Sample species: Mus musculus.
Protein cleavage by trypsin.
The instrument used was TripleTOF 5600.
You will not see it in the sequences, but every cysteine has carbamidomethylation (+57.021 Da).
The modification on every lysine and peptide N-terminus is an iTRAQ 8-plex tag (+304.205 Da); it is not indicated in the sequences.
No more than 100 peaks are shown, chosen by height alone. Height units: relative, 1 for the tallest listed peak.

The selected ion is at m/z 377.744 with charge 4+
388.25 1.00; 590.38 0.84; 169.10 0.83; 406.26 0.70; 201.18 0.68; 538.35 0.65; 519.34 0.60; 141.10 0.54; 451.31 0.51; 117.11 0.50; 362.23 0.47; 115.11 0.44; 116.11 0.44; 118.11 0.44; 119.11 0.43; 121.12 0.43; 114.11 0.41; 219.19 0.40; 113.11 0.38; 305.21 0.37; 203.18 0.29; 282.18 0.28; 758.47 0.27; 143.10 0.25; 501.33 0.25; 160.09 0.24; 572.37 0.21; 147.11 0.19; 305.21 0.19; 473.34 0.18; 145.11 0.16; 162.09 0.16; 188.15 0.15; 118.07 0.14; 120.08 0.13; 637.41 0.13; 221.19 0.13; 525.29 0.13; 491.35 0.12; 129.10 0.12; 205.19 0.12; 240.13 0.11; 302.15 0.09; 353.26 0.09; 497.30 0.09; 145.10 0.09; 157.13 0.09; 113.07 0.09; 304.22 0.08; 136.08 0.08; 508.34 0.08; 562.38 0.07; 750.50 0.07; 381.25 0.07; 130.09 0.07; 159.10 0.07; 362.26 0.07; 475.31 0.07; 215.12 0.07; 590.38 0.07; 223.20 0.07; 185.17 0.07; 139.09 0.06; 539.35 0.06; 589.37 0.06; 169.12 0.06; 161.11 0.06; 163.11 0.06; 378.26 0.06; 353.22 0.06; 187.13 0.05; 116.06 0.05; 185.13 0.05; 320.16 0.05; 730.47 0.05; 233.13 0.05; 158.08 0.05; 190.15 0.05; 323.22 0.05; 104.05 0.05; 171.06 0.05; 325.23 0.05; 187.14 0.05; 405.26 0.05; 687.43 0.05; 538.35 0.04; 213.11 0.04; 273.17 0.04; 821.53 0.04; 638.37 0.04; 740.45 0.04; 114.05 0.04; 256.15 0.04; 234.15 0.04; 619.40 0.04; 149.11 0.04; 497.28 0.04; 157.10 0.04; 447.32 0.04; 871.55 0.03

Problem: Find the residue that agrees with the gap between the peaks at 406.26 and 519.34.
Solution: The gap is 113.08, which matches leucine or isoleucine (L/I), residue mass 113.08.

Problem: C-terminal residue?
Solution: K = lysine.

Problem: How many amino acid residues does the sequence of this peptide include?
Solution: Peptide length = 9 residues.

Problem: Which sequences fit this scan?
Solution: {"TIAPALVSK": "99%"}

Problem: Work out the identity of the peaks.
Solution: b1 (406.26); y2 (538.35); b2 (519.34); y1 (451.31); reporter (117.11); reporter (115.11); reporter (116.11); reporter (118.11); reporter (119.11); reporter (121.12); reporter (114.11); reporter (113.11); whole tag (305.21); b5 (758.47); b2-H2O (501.33); b3-H2O (572.37); y3 (637.41); a2 (491.35); internal-APA (240.13); a3 (562.38); y4 (750.50); b3 (590.38); y2 M+1 (539.35); internal-IAPA (353.22); a5 (730.47); b4 (687.43); y5 (821.53); y3-H2O (619.40); b6 (871.55)

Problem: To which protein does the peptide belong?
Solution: Alpha-enolase (Eno1, P17182), residues 72 to 80; the same sequence is also encoded elsewhere (other genes: 1).